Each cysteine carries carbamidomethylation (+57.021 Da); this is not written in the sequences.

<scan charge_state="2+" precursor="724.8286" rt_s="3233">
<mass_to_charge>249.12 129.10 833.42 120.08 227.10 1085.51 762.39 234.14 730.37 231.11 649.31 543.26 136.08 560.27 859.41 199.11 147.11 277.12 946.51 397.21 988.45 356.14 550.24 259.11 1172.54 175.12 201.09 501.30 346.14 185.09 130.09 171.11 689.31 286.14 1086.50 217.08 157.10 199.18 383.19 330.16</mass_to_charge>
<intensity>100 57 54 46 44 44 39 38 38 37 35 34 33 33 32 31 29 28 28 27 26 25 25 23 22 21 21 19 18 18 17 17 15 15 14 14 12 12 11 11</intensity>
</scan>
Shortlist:
1. EFSPEEGLYYSK (99%)
Elemental formula: C67H93N13O23
Precursor mass error: -5.6 ppm
Matched intensity: 69%
Bonds covered: 9 of 11
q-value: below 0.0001
Protein: Erythroid differentiation-related factor 1 (Edrf1, Q6GQV7)
Species: Mus musculus
Peak identities: Imm-F at 120.08, y1-H2O at 129.10, y1-NH3 at 130.09, Imm-Y at 136.08, y1 at 147.11, SP-CO internal at 157.10, GL internal at 171.11, SP internal at 185.09, PE-CO internal at 199.11, PE internal at 227.10, y2 at 234.14, a2 at 249.12, b2-H2O at 259.11, b2 at 277.12, b3-H2O at 346.14, PEE internal at 356.14, y3 at 397.21, y9++ at 543.26, y4 at 560.27, PEEGLY internal at 689.31, y6 at 730.37, y7 at 859.41, y8 at 988.45, y9 at 1085.51, y10 at 1172.54

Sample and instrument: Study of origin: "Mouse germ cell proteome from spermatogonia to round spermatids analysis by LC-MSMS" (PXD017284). Sample from Mus musculus. Experimental condition: material: male germ cells; fraction: fraction 1. Proteins were proteolysed with trypsin. Spectra from Q Exactive HF, fragmentation method HCD.